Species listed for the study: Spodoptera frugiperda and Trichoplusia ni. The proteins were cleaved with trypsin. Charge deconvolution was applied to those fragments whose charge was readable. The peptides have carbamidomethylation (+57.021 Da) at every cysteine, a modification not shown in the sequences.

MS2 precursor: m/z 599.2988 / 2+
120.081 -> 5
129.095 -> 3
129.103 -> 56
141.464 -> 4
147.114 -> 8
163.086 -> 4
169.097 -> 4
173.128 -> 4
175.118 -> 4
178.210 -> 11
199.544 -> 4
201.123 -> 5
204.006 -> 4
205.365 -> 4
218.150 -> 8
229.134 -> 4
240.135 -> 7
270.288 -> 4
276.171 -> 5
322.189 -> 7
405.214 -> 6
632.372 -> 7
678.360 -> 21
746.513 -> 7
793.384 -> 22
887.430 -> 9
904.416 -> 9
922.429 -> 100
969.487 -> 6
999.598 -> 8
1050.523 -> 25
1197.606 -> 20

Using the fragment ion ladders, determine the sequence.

The precursor at m/z 599.2988 with charge 2+ has a neutral mass of 1196.583 Da.

y series, reading in from the C-terminus, initial value water plus a proton (19.018):
y1 175.118: +156.100 = R
y2 322.189: +147.071 = F
y(n) 678.360: +356.171 = a gap, left open
y(n) 793.384: +115.024 = D
y(n) 922.429: +129.045 = E
y(n) 1050.523: +128.094 = K
Mass difference, last y ion to MH+: 147.07 = F

b series | from N-terminus | start H+ (1.007):
b2 276.171: +275.164 = a gap that fits F + K (order open)
b3 405.214: +129.043 = E

Reading, N- to C-terminus: FKED[gap 356.171]FR (unresolved stretches are given as masses).

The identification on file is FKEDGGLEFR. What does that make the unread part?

- GGLE: calculated 356.170, observed 356.171
Total: 1196.583 Da calculated, 1196.583 Da from the precursor.

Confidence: 0.99
Fragment matches: 175.118 (y1+ +R) | 322.189 (y2+ +F) | 678.360 (y6+) | 793.384 (y7+ +D) | 922.429 (y8+ +E) | 1050.523 (y9+ +K) | 276.171 (b2+ +FK) | 405.214 (b3+ +E) | 904.416 (y8-H2O+) | 120.081 (imm F)